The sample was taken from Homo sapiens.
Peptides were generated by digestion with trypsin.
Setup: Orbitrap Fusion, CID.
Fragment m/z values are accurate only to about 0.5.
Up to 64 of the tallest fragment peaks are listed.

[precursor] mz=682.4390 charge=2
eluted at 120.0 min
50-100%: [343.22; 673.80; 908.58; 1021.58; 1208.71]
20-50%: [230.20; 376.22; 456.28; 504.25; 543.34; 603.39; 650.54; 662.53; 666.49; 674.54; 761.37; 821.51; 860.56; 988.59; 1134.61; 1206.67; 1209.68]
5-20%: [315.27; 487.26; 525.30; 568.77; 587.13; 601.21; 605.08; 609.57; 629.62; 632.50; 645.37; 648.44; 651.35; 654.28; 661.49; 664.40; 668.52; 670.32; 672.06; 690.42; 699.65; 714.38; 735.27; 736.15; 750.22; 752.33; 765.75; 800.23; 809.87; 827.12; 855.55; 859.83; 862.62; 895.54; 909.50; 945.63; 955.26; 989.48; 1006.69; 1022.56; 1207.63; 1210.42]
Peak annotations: 376.22 = y1 +K[+229.1629]; 504.25 = y2 +Q; 603.39 = y3 +V; 674.54 = y4 +A; 821.51 = y5 +F; 908.58 = y6 +S; 1021.58 = y7 +I; 343.22 = b1 +[+229.1629]-I; 456.28 = b2 +I; 543.34 = b3 +S; 690.42 = b4 +F; 761.37 = b5 +A; 860.56 = b6 +V; 988.59 = b7 +Q; 487.26 = y2-NH3; 525.30 = b3-H2O; 315.27 = a1; 673.80 = precursor-H2O^2; 909.50 = y6 isotope; 989.48 = b7 isotope; 1022.56 = y7 isotope
Peptide: [+229.1629]-IISFAVQK[+229.1629] - almost certain
Elemental formula: C59[13C]8H112N12[15N]2O15
Precursor mass error: -0.5 ppm
Backbone bonds with an ion: 7 of 7
Measured neutral mass: 1362.863 Da
Order not fixed by the main ion series: none